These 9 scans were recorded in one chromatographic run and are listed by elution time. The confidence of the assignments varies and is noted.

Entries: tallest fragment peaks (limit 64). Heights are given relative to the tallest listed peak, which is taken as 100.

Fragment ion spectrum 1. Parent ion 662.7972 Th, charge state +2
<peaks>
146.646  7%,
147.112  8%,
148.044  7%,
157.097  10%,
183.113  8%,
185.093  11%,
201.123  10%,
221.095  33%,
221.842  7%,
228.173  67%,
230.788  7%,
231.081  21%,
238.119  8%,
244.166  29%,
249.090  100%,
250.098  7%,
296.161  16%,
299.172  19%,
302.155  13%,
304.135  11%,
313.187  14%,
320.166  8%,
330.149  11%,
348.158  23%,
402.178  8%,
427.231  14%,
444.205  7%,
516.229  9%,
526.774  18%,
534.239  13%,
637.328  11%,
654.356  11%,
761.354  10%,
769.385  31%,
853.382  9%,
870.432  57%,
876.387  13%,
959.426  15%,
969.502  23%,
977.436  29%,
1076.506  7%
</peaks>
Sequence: M(+15.99)TVTDQVNC(+57.02)P(+15.99)K
Posterior probability: 45%
Identified fragments:
b2: 249.090
a2: 221.095
y8: 977.436
b3: 348.158
b2-H2O: 231.081
y8-H2O: 959.426
y7: 876.387
y4: 534.239
b2-CH4SO: 185.093
b3-H2O: 330.149
y6: 761.354
y1: 147.112
y3-H2O: 402.178
a3: 320.166
y9: 1076.506
int(VTDQ): 444.205

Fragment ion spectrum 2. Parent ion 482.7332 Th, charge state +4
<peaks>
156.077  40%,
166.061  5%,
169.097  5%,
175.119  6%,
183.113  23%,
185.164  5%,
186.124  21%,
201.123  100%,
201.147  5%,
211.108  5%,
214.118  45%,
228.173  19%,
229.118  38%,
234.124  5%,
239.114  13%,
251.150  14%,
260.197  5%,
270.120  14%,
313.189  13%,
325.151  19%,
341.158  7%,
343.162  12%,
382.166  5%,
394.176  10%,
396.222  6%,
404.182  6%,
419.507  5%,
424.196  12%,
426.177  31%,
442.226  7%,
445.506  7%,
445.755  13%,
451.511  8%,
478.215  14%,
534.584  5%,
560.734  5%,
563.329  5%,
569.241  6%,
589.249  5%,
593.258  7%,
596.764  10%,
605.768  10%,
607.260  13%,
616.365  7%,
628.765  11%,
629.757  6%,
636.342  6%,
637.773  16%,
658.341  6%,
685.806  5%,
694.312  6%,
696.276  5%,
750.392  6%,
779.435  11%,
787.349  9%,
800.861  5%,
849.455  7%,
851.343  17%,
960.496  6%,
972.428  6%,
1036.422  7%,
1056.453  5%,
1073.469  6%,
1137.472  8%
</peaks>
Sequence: VEVNVIHTANPM(+15.99)EHANH
Posterior probability: 85%
Next best: VEVNVIHTANP(+15.99)MEHANH (15%)
Same sequence; the site is what is uncertain.
Calculated monoisotopic mass: 1926.9006 Da
Termini: one end was not made by the enzyme
Order not fixed by the main ion series: V1-E2, A9-N10, P11-M12
Identified fragments (best match):
a2: 201.123
int(VN): 214.118
y1: 156.077
b2: 229.118
y7++: 426.177
int(VN-CO): 186.124
int(EVN-H2O): 325.151
y7: 851.343
y11++: 637.773
y4: 478.215
int(IH): 251.150
y2: 270.120
int(HT): 239.114
y5: 607.260
int(VNV): 313.189
int(HTAN): 424.196
int(EVN): 343.162
y11-H2O++: 628.765
y11-CH4SO++: 605.768
y7-CH4SO++: 394.176
y7-CH4SO: 787.349
y10: 1137.472
y9: 1036.422
b4: 442.226
y3: 341.158
y12++: 694.312
b7++: 396.222
y10++: 569.241
y10-CH4SO: 1073.469
y9-CH4SO: 972.428
int(PM(+15.99)EHAN): 696.276
y14++: 800.861
b2-H2O: 211.108
y10-NH3++: 560.734
y12-NH3++: 685.806
y5-H2O: 589.249

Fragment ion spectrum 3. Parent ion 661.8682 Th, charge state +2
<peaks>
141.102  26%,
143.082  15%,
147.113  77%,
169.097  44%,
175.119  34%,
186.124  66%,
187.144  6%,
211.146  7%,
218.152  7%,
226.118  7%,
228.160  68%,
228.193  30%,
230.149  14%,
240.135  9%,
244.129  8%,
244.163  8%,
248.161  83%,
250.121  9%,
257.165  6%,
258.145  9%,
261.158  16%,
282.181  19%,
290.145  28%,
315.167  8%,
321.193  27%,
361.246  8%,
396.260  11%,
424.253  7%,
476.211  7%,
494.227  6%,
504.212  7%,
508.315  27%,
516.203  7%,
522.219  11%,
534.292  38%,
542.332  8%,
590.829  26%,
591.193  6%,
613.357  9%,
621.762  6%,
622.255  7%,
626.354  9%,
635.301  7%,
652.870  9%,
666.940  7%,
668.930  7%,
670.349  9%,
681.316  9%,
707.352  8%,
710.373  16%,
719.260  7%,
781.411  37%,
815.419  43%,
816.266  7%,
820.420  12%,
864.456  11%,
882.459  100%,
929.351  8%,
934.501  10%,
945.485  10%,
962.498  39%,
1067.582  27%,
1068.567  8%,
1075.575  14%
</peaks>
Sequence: AALK(+57.02)TASDFITK
Posterior probability: 90%
Calculated monoisotopic mass: 1321.7242 Da
Order not fixed by the main ion series: S7-D8
Identified fragments:
y8: 882.459
y2: 248.161
y1: 147.113
b8: 815.419
b9: 962.498
y9++: 534.292
y7: 781.411
y9: 1067.582
y4: 508.315
y10++: 590.829
y6: 710.373
b2: 143.082
y2-H2O: 230.149
b10: 1075.575
y8-H2O: 864.456
a9: 934.501
y11++: 626.354
precursor-H2O++: 652.870
b5: 542.332
y3: 361.246
b4-NH3: 424.253

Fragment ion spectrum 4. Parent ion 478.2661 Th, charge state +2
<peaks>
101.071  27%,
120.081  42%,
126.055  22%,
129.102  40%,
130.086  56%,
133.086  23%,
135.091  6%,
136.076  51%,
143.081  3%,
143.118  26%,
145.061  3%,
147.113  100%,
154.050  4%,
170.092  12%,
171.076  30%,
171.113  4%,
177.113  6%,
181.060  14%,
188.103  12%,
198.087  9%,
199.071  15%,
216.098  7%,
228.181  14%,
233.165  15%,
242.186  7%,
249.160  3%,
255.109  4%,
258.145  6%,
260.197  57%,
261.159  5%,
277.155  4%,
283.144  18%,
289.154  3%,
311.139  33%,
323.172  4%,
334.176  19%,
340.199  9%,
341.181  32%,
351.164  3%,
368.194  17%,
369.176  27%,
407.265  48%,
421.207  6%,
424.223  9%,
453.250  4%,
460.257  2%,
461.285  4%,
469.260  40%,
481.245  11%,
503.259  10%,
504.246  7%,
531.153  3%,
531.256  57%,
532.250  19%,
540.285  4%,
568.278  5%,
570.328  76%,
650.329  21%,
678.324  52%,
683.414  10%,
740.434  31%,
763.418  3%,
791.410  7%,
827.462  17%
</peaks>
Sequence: QSGLYFIK
Posterior probability: 99%
Calculated monoisotopic mass: 954.5175 Da
Order not fixed by the main ion series: none
Identified fragments:
y1: 147.113
y4: 570.328
y2: 260.197
b5-H2O: 531.256
y1-NH3: 130.086
b6-H2O: 678.324
Imm-Y: 136.076
y3: 407.265
Imm-F: 120.081
y1-H2O: 129.102
precursor-H2O++: 469.260
int(YF): 311.139
y6: 740.434
a1: 101.071
b4-NH3: 369.176
int(GL-CO): 143.118
int(GLY): 334.176
int(YF-CO): 283.144
y7: 827.462
b4-H2O: 368.194
int(FI-CO): 233.165
b2-NH3: 199.071
a2: 188.103
int(GLYF): 481.245
y5: 683.414
b2-H2O: 198.087
int(LYF): 424.223
y2-H2O: 242.186
b2: 216.098
b7-H2O: 791.410
int(SGLY): 421.207
int(SGL): 258.145
int(FI): 261.159
b3-H2O: 255.109
int(GL): 171.113
y4-NH3++: 277.155
int(SG): 145.061

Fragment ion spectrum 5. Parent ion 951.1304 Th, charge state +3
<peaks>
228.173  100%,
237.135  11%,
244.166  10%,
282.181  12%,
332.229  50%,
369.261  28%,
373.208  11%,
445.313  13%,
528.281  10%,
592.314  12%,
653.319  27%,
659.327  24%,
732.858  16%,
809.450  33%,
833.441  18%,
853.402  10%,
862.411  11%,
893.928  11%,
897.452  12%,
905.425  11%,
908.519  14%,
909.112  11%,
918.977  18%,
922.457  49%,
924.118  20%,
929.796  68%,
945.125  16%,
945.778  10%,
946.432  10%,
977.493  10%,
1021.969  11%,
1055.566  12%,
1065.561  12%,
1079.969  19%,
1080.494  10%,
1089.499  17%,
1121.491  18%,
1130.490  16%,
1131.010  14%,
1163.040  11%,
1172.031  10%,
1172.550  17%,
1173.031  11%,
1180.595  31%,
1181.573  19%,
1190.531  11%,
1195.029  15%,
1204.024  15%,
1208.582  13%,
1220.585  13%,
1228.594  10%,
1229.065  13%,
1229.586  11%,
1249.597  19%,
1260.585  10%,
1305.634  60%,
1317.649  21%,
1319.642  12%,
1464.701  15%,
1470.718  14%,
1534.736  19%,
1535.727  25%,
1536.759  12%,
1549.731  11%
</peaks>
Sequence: LVRPEVDVM(+15.99)C(+57.02)TAFHDNEETFLK(+57.02)K
Posterior probability: 70%
Next best: LVRPEVDVM(+15.99)C(+57.02)TAFHDNEETFLKK(+57.02) (5%)
Same sequence; the site is what is uncertain.
Identified fragments (best match):
precursor-CH4SO+++: 929.796
y2: 332.229
b7: 809.450
y9: 1180.595
b3: 369.261
y12: 1535.727
y10++: 659.327
y10: 1317.649
b18++: 1079.969
b13: 1534.736
b19-H2O++: 1121.491
y11++: 732.858
precursor-H2O+++: 945.125
b19++: 1130.490
b20++: 1204.024
y11: 1464.701
b20-H2O++: 1195.029
b8: 908.519
y3: 445.313
b9: 1055.566
y8: 1065.561
b15++: 893.928
y16++: 1021.969
b21++: 1260.585
b9++: 528.281

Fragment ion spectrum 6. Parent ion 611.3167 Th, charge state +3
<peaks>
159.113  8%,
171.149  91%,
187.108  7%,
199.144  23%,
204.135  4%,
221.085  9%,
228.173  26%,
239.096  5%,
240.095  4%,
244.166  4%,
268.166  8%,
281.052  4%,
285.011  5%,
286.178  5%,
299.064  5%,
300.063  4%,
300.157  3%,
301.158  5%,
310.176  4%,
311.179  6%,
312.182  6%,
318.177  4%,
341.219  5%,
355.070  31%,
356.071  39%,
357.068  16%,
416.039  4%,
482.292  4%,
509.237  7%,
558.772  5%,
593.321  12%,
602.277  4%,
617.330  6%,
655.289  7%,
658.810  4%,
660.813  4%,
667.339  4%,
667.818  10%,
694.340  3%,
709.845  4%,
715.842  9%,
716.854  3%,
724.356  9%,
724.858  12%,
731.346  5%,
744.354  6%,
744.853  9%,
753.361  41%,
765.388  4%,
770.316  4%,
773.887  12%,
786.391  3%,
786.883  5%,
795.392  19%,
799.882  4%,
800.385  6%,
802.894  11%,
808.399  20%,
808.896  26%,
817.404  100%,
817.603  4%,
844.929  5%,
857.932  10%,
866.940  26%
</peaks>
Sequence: VVSVLTVVHQDWLNGK + a calcium ion in place of two protons (+37.947 Da) (site open)
Posterior probability: 90%
Identified fragments:
y14++: 817.404
a2: 171.149
y15++: 866.940
y14-NH3++: 808.896
b2: 199.144
y14-H2O++: 808.399
y12++ 13C: 724.858
y13++: 773.887
y15-H2O++: 857.932
y11++: 667.818
y12-NH3++: 715.842
y12++: 724.356
b3-H2O: 268.166
y2-NH3: 187.108
b3: 286.178
y3: 318.177
y11-H2O++: 658.810
y6: 770.316
y2: 204.135

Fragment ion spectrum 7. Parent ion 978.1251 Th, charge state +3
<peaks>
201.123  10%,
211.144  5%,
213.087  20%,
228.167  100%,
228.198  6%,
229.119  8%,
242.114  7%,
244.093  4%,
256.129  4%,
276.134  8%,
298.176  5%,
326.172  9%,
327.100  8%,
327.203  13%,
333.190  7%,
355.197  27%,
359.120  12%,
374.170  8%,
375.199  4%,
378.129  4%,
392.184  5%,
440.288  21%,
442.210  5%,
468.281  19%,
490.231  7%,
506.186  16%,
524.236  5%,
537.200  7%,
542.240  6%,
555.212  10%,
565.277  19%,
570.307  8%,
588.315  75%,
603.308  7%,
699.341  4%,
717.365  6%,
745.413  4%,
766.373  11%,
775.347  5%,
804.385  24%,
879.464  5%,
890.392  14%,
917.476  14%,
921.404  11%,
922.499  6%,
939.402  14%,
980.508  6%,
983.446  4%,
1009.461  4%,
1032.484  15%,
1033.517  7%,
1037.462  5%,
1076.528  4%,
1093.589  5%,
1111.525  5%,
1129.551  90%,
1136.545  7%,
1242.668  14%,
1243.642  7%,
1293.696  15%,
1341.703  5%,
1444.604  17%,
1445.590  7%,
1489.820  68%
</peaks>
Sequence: EVYM(+31.99)PSSIFQDDFVIPDISEPGTWK
Posterior probability: 90%
Calculated monoisotopic mass: 2931.3524 Da
Order not fixed by the main ion series: E1-V2, P5-I8, F9-D12, V14-I15, P21-T23, W24-K25
Identified fragments:
y10: 1129.551
y5: 588.315
y7: 804.385
int(PD): 213.087
y10++: 565.277
b12: 1444.604
int(FQDD): 506.186
y9: 1032.484
b8: 939.402
y8: 917.476
int(QDD): 359.120
b8-H2O: 921.404
b4: 555.212
a2: 201.123
int(IPD): 326.172
int(YM(+31.99)): 327.100
int(FQ): 276.134
y5-H2O: 570.307
b3-H2O: 374.170
b2: 229.119
b4-H2O: 537.200
y2: 333.190
y6: 717.365
int(IP): 211.144
y10-H2O: 1111.525
int(PGTW): 442.210
y12: 1341.703
b3: 392.184
y6-H2O: 699.341
int(PGT): 256.129
int(DDF): 378.129
int(QD): 244.093

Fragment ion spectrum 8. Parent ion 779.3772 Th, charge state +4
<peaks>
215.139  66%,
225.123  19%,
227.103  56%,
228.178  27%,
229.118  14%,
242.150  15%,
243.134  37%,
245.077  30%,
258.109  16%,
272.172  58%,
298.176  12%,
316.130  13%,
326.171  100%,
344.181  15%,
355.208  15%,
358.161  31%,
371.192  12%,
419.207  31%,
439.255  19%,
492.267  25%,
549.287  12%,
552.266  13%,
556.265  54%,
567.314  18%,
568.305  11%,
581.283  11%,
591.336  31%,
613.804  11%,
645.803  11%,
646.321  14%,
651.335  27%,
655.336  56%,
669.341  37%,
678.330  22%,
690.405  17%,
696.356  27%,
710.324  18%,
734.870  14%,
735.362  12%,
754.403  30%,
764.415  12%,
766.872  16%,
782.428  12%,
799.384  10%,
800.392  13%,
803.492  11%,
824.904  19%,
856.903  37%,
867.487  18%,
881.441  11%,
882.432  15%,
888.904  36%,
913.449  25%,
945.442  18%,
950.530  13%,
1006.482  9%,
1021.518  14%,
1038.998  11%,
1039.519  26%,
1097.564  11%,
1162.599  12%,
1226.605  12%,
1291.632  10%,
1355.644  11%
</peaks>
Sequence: ELTPEVLQEWLDELEEMM(+31.99)LVVHM(+15.99)PR
Posterior probability: 50%
Next best: ELTPEVLQEWLDELEEM(+31.99)MLVVHM(+15.99)PR (40%)
Same sequence; the site is what is uncertain.
Identified fragments (best match):
b3-H2O: 326.171
a2: 215.139
y2: 272.172
int(PE): 227.103
y5: 655.336
y4: 556.265
y14-CH4SO++: 856.903
b2: 243.134
b6: 669.341
y14++: 888.904
y3: 419.207
y5-CH4SO: 591.336
int(LDE): 358.161
y6: 754.403
int(DE): 245.077
b6-H2O: 651.335
int(PEVLQE): 696.356
y15-CH4SO++: 913.449
y4-CH4SO: 492.267
y11-CH4SO++: 678.330
b2-H2O: 225.123
int(PEVL): 439.255
y11++: 710.324
y15++: 945.442
y7: 867.487
int(PEVLQ): 567.314
y6-CH4SO: 690.405
y12++: 766.872
int(QE): 258.109
b3: 344.181
int(LQ): 242.150
y3-CH4SO: 355.208
int(EV): 229.118
y12-CH4SO++: 734.870
b9-H2O: 1021.518
int(EW): 316.130
b5-H2O: 552.266
y9-CH4SO++: 549.287
b7: 782.428
y10-CH4SO: 1226.605
int(LQE): 371.192
b7-H2O: 764.415
y10-CH4SO++: 613.804
y7-CH4SO: 803.492
y9-CH4SO: 1097.564
y10++: 645.803
y11-CH4SO: 1355.644
y9++: 581.283

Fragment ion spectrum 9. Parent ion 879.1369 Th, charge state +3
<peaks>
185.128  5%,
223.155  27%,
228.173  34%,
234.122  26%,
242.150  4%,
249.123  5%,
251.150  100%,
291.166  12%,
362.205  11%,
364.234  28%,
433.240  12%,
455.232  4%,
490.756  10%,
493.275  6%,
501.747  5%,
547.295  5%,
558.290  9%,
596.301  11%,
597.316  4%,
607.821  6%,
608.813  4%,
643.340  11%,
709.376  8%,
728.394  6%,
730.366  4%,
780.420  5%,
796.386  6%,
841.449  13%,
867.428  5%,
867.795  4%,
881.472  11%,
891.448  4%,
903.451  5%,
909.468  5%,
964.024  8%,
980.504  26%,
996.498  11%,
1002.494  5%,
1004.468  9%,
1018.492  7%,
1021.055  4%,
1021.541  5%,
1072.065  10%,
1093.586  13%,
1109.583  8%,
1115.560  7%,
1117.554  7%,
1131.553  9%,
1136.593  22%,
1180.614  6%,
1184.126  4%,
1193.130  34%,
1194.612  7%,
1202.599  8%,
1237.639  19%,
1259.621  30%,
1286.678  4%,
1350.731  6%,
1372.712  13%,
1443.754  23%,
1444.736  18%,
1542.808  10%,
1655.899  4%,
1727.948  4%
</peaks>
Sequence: unknown

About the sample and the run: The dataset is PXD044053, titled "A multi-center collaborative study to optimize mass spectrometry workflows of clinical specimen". Taxon: Homo sapiens. The digest was prepared with trypsin. The fragmentation method was HCD.